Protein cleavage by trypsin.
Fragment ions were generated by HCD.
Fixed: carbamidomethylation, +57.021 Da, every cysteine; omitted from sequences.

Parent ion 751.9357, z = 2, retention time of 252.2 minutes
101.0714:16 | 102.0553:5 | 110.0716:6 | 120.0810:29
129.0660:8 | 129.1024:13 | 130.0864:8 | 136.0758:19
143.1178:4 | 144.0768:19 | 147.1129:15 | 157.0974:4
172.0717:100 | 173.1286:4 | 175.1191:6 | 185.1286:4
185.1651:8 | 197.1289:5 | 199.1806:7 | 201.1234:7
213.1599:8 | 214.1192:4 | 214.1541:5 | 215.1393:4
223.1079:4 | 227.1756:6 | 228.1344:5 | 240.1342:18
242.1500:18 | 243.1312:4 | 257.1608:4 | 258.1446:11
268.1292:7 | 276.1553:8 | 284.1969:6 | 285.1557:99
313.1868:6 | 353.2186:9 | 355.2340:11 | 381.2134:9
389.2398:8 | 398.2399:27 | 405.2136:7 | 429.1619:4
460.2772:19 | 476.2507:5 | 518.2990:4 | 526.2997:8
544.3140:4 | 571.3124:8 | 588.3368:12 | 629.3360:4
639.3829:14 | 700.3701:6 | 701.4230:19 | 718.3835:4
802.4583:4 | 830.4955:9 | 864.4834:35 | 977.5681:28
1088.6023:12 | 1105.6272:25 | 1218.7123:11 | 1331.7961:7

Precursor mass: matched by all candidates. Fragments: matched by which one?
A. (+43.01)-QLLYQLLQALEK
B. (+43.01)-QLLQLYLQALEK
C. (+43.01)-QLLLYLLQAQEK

B
Ion types: b and y; matched: 13 for A, 16 for B and 8 for C.

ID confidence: high
Peak identities:
147.1129 y1 +K
276.1553 y2 +E
389.2398 y3 +L
460.2772 y4 +A
588.3368 y5 +Q
701.4230 y6 +L
864.4834 y7 +Y
977.5681 y8 +L
1105.6272 y9 +Q
1218.7123 y10 +L
1331.7961 y11 +L
172.0717 b1 +(+43.01)-Q
285.1557 b2 +L
398.2399 b3 +L
526.2997 b4 +Q
639.3829 b5 +L
129.1024 y1-H2O
130.0864 y1-NH3
258.1446 y2-H2O
571.3124 y5-NH3
1088.6023 y9-NH3
544.3140 y9-H2O²⁺
268.1292 b2-NH3
381.2134 b3-NH3
144.0768 a1
257.1608 a2
185.1286 int. AL
199.1806 int. LL-CO
214.1541 int. LQ-CO
227.1756 int. LL
242.1500 int. LQ
313.1868 int. LQA
355.2340 int. LLQ
405.2136 int. QLY
476.2507 int. YLQA
518.2990 int. LQLY
101.0714 immonium Q
102.0553 immonium E
136.0758 immonium Y